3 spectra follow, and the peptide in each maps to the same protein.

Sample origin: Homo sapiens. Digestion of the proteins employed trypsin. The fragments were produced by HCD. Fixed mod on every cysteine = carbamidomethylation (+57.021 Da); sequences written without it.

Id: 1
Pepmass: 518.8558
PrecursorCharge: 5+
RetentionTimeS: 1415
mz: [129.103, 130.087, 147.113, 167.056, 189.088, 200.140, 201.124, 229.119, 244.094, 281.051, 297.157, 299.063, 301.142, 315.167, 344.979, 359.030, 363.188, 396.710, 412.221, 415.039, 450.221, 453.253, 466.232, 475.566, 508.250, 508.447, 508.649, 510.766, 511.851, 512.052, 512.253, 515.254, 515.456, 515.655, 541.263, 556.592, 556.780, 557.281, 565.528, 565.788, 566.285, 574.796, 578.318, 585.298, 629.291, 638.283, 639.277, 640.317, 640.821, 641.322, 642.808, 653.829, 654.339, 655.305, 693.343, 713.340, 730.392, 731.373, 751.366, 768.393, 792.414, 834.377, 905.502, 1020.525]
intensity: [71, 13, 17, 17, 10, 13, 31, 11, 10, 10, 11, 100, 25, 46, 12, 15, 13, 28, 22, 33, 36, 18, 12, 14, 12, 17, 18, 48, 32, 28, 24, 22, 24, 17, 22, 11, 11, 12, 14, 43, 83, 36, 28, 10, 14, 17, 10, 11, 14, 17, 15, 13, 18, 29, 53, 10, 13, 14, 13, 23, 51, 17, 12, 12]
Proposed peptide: KADPENIKSEGDGTQDIVDKSSEK - 99%
Peak assignments: y(1)-H2O at 129.10; y(1)-NH3 at 130.09; y(1) at 147.11; b(2) at 200.14; internal-DI-CO at 201.12; internal-DI at 229.12; internal-EN at 244.09; b(3)-H2O at 297.16; b(3) at 315.17; y(3) at 363.19; y(7) 2+ at 396.71; b(4) at 412.22; y(4) at 450.22; y(8) 2+ at 453.25; y(9) 2+ at 510.77; precursor-H2O 5+ at 515.25; precursor-NH3 5+ at 515.46; precursor-NH3 5+ 13C at 515.66; b(5) at 541.26; b(10) 2+ at 556.78; b(10) 2+ 13C at 557.28; y(10)-H2O 2+ at 565.79; y(10)-NH3 2+ at 566.29; y(10) 2+ at 574.80; y(5) at 578.32; b(11) 2+ at 585.30; b(6)-NH3 at 638.28; b(12) 2+ at 642.81; y(12) 2+ at 653.83; b(6) at 655.31; y(6) at 693.34; b(7)-NH3 at 751.37; b(7) at 768.39; y(7) at 792.41; b(16)-H2O 2+ at 834.38; y(8) at 905.50; y(9) at 1020.53

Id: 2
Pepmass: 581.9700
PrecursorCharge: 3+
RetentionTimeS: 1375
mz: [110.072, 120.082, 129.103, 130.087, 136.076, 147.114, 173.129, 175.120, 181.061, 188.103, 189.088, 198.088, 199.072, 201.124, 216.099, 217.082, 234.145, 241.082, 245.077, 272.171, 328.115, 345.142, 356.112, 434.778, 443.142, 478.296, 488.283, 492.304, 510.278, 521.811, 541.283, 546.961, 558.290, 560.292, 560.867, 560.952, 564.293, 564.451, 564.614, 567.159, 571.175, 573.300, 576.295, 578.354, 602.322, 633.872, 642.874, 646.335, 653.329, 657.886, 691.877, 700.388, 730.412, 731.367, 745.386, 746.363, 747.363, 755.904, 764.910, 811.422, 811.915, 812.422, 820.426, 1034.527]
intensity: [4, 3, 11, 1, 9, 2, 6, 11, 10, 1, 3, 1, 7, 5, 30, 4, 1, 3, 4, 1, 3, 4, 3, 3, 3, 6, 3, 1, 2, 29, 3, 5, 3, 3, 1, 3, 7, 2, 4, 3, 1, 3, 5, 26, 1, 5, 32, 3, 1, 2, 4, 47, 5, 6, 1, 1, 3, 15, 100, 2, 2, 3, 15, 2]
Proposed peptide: SQEDEISSPVNKVRR - 99%
Peak assignments: internal-IS-CO at 173.13; y(1) at 175.12; a(2) at 188.10; b(2)-H2O at 198.09; b(2)-NH3 at 199.07; internal-IS at 201.12; b(2) at 216.10; internal-ED-CO at 217.08; internal-ED at 245.08; b(3)-NH3 at 328.12; b(3) at 345.14; y(7) 2+ at 434.78; b(4)-NH3 at 443.14; y(8) 2+ at 478.30; y(13) 3+ at 510.28; y(9) 2+ at 521.81; precursor-NH3 3+ at 576.30; y(10) 2+ at 578.35; y(11)-H2O 2+ at 633.87; y(11) 2+ at 642.87; y(12)-NH3 2+ at 691.88; y(12) 2+ at 700.39; y(13)-H2O 2+ at 755.90; y(13) 2+ at 764.91; y(14)-NH3 2+ at 820.43

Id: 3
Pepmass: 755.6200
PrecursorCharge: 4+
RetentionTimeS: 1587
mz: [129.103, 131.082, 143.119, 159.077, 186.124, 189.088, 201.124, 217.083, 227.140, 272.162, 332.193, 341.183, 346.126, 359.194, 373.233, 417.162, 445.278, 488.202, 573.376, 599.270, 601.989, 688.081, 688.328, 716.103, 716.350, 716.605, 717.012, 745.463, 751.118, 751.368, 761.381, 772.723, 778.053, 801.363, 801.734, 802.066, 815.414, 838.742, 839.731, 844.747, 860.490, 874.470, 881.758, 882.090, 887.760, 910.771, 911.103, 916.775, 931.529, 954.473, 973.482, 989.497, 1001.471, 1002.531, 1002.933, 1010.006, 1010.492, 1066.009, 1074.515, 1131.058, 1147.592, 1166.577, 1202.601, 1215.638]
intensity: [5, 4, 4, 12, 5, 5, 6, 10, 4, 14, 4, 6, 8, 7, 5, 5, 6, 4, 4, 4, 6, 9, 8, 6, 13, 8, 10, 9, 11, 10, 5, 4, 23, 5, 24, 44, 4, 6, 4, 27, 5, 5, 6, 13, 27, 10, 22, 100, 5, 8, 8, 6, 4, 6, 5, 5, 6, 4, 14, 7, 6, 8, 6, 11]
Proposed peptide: TGISEEAAIEENKRNDDSEADTAKLNAK - 99%
Peak assignments: y(1)-H2O at 129.10; a(2) at 131.08; b(2) at 159.08; internal-SE-CO at 189.09; y(2)-NH3 at 201.12; internal-SE at 217.08; b(3) at 272.16; y(3) at 332.19; b(4)-H2O at 341.18; internal-SEE at 346.13; b(4) at 359.19; y(7) 2+ at 373.23; internal-SEEA at 417.16; y(4) at 445.28; y(5) at 573.38; b(6)-H2O at 599.27; b(7) at 688.33; y(26) 4+ at 716.10; y(26) 4+ 13C at 716.35; y(26) 4+ 13C2 at 716.61; y(7) at 745.46; precursor-H2O 4+ at 751.12; precursor-NH3 4+ at 751.37; y(21) 3+ at 778.05; y(22) 3+ at 801.73; y(22) 3+ 13C at 802.07; y(23) 3+ at 844.75; y(8) at 860.49; y(24) 3+ at 887.76; y(25) 3+ at 916.78; y(9) at 931.53; y(26) 3+ at 954.47; y(27) 3+ at 973.48; b(10) at 1001.47; y(18) 2+ at 1010.01; y(19)-NH3 2+ at 1066.01; y(19) 2+ at 1074.52; y(20) 2+ at 1131.06; y(11) at 1147.59; y(21) 2+ at 1166.58

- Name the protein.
  Telomere-associated protein RIF1 (RIF1, Q5UIP0).